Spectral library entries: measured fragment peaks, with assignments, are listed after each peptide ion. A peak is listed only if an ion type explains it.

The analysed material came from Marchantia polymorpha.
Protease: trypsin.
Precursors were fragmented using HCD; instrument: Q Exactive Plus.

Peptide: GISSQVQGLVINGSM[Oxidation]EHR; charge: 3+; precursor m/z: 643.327
101.071 31 "immonium Q" | 110.071 11 "immonium H" | 143.117 100 "a2" | 171.112 36 "b2" | 175.118 16 "y1" | 200.139 13 "internal-QV-CO" | 216.097 9 "internal-SQ" | 228.134 15 "internal-QV" |
258.144 8 "b3" | 285.154 6 "internal-VQG" | 299.170 9 "internal-QGL" | 303.130 11 "internal-SSQ" | 312.176 7 "y2" | 398.237 6 "internal-VQGL" | 402.197 7 "internal-SSQV" | 480.221 8 "y8++" |
614.809 10 "y11++" | 669.829 8 "y12-H2O++" | 670.326 16 "y12-NH3++" | 678.834 9 "y12++" | 728.373 15 "y13++" | 732.306 13 "y6" | 782.351 14 "y7-CH4SO" | 846.347 28 "y7" |
879.433 14 "y16++" | 895.435 13 "y8-CH4SO" | 959.432 27 "y8" | 1058.503 18 "y9" | 1228.605 14 "y11"
Match probability: 99%

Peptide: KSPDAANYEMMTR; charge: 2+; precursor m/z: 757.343
175.118 37 "y1" | 198.123 24 "b2-H2O" | 538.246 38 "y4" | 649.777 99 "y11++" | 684.288 21 "y12-H2O++" | 693.289 21 "y12++" | 830.354 27 "y6" | 944.395 41 "y7" |
1086.452 23 "y9" | 1201.491 34 "y10" | 1298.535 100 "y11"
Match probability: 99%